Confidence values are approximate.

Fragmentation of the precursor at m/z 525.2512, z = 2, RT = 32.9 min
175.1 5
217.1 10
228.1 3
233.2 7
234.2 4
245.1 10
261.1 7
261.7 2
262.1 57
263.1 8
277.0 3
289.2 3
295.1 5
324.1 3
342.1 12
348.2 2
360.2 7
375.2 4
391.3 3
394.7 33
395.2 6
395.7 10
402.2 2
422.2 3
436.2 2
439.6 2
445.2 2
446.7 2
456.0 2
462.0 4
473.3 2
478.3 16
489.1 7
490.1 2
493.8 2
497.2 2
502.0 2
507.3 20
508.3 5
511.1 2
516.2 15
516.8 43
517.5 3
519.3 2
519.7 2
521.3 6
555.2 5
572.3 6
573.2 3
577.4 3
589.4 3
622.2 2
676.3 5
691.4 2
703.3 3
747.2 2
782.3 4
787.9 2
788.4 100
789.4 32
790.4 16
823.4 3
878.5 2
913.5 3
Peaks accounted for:
- y1, 175.1
- b2-NH3, 245.1
- b2, 262.1
- b3-NH3, 342.1
- y3, 391.3
- y7 2+, 394.7
- a4, 445.2
- y4, 478.3
- precursor-H2O 2+, 516.2
- b5-NH3, 555.2
- b5, 572.3
- b5 iso1, 573.2
- y5, 577.4
- y7, 788.4
- y7 iso1, 789.4
Best hit: FNPNVSSER
Probability correct: 99%
Close rivals: none
Mods: none
Molecular formula: C44H68N14O16
Mass error: -5.6 ppm
Bonds covered: 5 of 8
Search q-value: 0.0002
Source protein: KOW domain-containing protein (AB1Y20_018822, A0AB34JSG5)
Precursor neutral mass: 1048.488 Da

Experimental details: Taxonomy: Prymnesium parvum. Recorded for this sample: strain: 12B1; material: lyophilized cell pellet; extract: tryptic peptides (urea/SDS lysate). Proteins were cut into peptides with trypsin. MS/MS on Orbitrap Fusion, fragmentation by CID. The fragment scans are low resolution (about ±0.5 m/z).